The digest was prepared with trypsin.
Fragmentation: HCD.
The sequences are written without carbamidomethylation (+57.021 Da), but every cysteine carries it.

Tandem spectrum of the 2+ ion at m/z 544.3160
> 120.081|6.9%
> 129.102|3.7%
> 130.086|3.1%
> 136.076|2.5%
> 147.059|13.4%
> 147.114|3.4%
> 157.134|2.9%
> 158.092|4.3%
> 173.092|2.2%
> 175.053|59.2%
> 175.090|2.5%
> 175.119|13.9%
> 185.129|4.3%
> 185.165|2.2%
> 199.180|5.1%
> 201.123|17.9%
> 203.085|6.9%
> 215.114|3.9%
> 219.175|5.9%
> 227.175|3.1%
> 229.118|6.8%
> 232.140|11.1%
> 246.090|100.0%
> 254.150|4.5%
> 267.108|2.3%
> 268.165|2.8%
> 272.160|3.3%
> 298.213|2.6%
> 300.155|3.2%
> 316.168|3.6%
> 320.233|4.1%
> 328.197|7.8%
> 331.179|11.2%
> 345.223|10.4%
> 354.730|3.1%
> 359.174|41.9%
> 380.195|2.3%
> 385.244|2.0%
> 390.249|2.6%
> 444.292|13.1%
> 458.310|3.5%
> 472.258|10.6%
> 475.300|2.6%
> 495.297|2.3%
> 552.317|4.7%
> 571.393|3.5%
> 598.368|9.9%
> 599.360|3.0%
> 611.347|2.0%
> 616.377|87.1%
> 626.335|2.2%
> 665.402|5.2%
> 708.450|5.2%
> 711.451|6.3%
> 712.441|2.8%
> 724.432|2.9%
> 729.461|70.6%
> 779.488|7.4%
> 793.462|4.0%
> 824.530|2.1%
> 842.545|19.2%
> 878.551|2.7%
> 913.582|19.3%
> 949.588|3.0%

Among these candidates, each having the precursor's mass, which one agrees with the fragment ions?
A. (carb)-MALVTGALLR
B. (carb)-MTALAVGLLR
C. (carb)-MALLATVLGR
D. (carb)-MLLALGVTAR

C. Match counts for b and y ions: 7 for A, 4 for B, 12 for C and 5 for D.

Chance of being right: 99%
Peak labels: 175.12 = y1, 232.14 = y2, 345.22 = y3, 444.29 = y4, 616.38 = y6, 729.46 = y7, 842.55 = y8, 913.58 = y9, 175.05 = b1, 246.09 = b2, 359.17 = b3, 472.26 = b4, 158.09 = y1-NH3, 215.11 = y2-NH3, 328.20 = y3-NH3, 598.37 = y6-H2O, 711.45 = y7-H2O, 712.44 = y7-NH3, 824.53 = y8-H2O, 626.34 = b6-H2O, 147.06 = a1, 331.18 = a3, 157.13 = internal AL-CO, 173.09 = internal AT, 185.13 = internal AL, 199.18 = internal LL-CO, 201.12 = internal TV, 227.18 = internal LL, 254.15 = internal ATV-H2O, 272.16 = internal ATV, 298.21 = internal ALL, 385.24 = internal LATV